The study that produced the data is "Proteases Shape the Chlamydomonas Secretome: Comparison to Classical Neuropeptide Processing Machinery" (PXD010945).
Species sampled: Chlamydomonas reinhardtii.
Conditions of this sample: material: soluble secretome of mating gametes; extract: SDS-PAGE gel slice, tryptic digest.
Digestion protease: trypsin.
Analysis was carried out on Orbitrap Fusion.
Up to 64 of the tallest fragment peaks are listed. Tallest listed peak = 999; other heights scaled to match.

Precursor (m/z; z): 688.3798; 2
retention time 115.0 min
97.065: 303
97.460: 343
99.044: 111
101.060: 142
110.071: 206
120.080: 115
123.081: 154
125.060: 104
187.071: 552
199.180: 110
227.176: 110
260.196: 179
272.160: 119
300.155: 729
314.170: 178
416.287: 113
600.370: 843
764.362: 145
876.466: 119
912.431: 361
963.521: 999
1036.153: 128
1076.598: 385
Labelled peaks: 120.080 -> immonium F | 187.071 -> b2 | 199.180 -> internal-LL-CO | 227.176 -> internal-LL | 260.196 -> y2 | 272.160 -> a3 | 300.155 -> b3 | 416.287 -> y4 | 600.370 -> y6 | 963.521 -> y9 | 1076.598 -> y10
ID: DALLSFEPSGVLK
Confidence in the match: 99%
Not ruled out: -
Modified residues: none | Formula: C63H102N14O20 | Share of listed intensity explained: 65% | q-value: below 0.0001 | Species: Chlamydomonas reinhardtii